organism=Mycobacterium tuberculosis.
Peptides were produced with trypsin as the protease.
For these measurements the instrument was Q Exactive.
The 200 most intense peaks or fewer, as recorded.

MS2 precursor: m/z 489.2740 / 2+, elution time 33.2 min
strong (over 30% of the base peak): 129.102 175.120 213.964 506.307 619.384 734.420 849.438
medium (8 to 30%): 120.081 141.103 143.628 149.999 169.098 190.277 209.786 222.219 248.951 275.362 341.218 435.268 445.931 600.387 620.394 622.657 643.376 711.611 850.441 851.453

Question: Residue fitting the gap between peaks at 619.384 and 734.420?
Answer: That is a gap of 115.036, so it matches aspartate (D) (residue mass 115.027).

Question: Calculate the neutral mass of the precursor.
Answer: The calculation (m/z − 1.00728) × 2 returns 976.533 Da.

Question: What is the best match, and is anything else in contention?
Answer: {"KDDIAFLR": 0.99}

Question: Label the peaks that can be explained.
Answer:
ion	m/z
immonium F	120.081
y1	175.120
y3	435.268
y4	506.307
y5	619.384
y6	734.420
y7	849.438
y7 iso1	850.441

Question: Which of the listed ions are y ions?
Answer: y1, y3, y4, y5, y6 and y7.